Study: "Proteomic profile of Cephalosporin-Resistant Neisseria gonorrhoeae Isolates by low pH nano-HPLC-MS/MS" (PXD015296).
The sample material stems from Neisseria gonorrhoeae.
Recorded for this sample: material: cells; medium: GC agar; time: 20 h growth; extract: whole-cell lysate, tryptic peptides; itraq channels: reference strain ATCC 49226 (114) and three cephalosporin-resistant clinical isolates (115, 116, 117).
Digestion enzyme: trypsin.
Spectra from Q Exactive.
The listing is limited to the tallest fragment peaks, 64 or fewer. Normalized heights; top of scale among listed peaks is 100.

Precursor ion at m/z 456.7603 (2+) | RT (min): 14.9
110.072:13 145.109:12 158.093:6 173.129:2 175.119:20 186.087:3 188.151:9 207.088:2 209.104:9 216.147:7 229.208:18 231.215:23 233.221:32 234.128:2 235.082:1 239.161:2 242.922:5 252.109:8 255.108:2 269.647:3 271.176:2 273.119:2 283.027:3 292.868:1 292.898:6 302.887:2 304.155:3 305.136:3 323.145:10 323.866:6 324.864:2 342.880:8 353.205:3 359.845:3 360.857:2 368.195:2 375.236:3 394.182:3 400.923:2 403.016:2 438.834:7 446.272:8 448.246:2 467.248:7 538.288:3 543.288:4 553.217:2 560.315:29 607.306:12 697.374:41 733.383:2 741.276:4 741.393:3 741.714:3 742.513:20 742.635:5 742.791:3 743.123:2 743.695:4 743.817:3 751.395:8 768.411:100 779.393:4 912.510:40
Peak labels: 175.12 = y1 | 375.24 = y3 | 446.27 = y4 | 560.32 = y5 | 697.37 = y6 | 216.15 = b1 | 353.21 = b2 | 467.25 = b3 | 538.29 = b4 | 269.65 = b4++ | 158.09 = y1-NH3 | 271.18 = y2-NH3 | 543.29 = y5-NH3 | 607.31 = b5-H2O | 304.16 = b5-H2O++ | 188.15 = a1 | 448.25 = parent-NH3++ | 912.51 = parent | 255.11 = internal NAS-H2O | 273.12 = internal NAS | 323.15 = internal HNA | 110.07 = H immonium | 145.11 = tag ion
Leading candidate: [iTRAQ4plex]-AHNASLR
Match confidence: confident
Modifications: an iTRAQ 4-plex tag on the N-terminus
Organism: Neisseria gonorrhoeae
Measured neutral mass: 911.506 Da
Order not fixed by the main ion series: S5-L6